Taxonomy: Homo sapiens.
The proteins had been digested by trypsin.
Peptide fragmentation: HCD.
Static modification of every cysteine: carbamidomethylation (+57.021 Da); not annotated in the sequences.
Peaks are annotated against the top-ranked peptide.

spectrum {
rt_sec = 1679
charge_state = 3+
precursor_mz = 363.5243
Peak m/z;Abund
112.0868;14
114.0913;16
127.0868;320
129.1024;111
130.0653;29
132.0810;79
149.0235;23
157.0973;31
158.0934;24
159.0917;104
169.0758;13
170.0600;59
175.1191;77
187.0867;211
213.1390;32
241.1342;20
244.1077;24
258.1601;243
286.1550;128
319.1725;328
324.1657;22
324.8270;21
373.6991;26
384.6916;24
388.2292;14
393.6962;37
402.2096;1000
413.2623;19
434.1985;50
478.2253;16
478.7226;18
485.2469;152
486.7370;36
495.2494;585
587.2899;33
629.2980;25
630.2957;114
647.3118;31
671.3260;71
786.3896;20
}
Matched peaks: 175.12 = y1, 319.17 = y3, 434.20 = y4, 324.17 = y6++, 373.70 = y7++, 402.21 = y8++, 495.25 = y9++, 286.16 = b2, 158.09 = y1-NH3, 630.30 = y6-NH3, 786.39 = y8-NH3, 393.70 = y8-NH3++, 486.74 = y9-NH3++, 258.16 = a2, 129.10 = int GV-CO, 157.10 = int GV, 244.11 = int WG, 112.09 = imm R-NH3, 159.09 = imm W
Rank 1: VWGVGRDSGR, confident
Precursor error: -1.1 ppm
Bonds covered: 7 of 9
From protein: Amyloid beta precursor protein binding family B member 1 (APBB1, O00213)
Location: 452-461
Species: Homo sapiens
Residues the ladder does not order: G5-R6, S8-G9